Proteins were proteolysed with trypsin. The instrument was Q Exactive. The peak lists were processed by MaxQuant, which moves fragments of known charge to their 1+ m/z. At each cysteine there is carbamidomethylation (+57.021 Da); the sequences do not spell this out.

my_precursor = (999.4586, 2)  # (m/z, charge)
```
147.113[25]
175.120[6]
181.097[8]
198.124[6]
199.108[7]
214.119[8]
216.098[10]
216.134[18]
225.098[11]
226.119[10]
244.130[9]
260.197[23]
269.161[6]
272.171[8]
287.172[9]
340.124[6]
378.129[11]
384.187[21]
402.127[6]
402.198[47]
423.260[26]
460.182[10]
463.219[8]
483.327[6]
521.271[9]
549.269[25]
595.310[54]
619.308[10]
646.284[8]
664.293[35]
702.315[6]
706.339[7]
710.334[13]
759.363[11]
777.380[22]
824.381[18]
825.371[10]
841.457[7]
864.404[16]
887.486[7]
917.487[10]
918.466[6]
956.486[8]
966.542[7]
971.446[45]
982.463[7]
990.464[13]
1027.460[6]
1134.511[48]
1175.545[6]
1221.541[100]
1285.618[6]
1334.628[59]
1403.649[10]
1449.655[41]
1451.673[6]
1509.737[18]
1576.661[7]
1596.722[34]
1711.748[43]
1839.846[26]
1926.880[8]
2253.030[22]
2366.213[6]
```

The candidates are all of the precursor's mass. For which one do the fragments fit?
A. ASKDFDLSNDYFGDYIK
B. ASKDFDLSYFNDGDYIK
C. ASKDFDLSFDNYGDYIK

ASKDFDLSYFNDGDYIK, labeled B. How many b and y ions does each candidate match? 19 for A, 22 for B and 19 for C.

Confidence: high
Explained peaks:
y1 +K 147.113
y2 +I 260.197
y3 +Y 423.260
y5 +GD 595.310
y6 +D 710.334
y7 +N 824.381
y8 +F 971.446
y9 +Y 1134.511
y10 +S 1221.541
y11 +L 1334.628
y12 +D 1449.655
y13 +F 1596.722
y14 +D 1711.748
y15 +K 1839.846
y16 +S 1926.880
b3 +ASK 287.172
b4 +D 402.198
b5 +F 549.269
b6 +D 664.293
b7 +L 777.380
b8 +S 864.404
b12++ 702.315
b3-H2O 269.161
b4-H2O 384.187
b6-H2O 646.284
b7-H2O 759.363
a5 521.271
p-H2O++ 990.464
internal SK-H2O 198.124
internal SK 216.134
internal KD 244.130
internal DFD 378.129
internal NDGD 402.127
internal FDLS 463.219